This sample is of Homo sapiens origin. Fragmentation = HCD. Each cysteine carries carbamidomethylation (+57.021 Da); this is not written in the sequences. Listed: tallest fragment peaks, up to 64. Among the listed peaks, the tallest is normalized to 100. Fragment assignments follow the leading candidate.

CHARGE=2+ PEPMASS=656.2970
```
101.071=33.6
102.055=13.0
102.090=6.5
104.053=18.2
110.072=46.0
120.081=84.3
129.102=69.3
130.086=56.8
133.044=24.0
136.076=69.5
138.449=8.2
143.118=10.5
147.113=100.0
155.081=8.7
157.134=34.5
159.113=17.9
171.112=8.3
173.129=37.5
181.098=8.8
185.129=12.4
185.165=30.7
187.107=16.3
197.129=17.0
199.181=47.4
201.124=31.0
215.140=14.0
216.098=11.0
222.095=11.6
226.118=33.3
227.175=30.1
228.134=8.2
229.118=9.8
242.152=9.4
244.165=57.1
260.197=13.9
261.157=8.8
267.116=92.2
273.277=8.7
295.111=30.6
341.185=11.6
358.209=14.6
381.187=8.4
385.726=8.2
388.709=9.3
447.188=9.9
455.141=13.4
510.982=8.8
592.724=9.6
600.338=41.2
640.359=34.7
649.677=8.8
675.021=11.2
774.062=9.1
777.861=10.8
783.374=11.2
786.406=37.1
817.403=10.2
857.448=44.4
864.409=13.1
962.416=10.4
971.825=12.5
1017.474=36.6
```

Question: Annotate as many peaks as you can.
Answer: 147.113 = y1 | 267.116 = a2 | 136.076 = immonium Y | 129.102 = y1-H2O | 244.165 = y2 | 130.086 = y1-NH3 | 857.448 = y7 | 600.338 = y5 | 786.406 = y6 | 1017.474 = y8 | 295.111 = b2 | 133.044 = immonium C(cam) | 104.053 = immonium M | 358.209 = y3 | 455.141 = b3 | 102.055 = immonium E | 341.185 = y3-NH3

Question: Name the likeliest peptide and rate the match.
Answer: MYCAWLENPK
Chance of being right: 99%